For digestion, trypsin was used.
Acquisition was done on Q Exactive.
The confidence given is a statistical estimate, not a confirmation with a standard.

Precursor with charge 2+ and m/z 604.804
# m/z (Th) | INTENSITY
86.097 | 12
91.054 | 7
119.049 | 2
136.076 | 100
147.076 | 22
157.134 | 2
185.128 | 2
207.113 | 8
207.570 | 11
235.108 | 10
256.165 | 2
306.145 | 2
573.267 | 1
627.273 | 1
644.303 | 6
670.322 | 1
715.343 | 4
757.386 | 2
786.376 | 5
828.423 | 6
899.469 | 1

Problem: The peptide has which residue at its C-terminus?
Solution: Glycine, G.

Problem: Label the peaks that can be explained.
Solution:
147.076: y_2+
185.128: b_2+
256.165: b_3+
644.303: b_6+
757.386: b_7+
828.423: b_8+
899.469: b_9+
627.273: b_6-NH3+
157.134: a_2+
207.113: internal AY-CO
235.108: internal AY
306.145: internal AAY
86.097: imm(L/I)
136.076: imm(Y)

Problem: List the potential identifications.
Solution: LAAQEMLAAYAG [0.99]

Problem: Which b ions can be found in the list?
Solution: b2, b3, b6, b7, b8 and b9.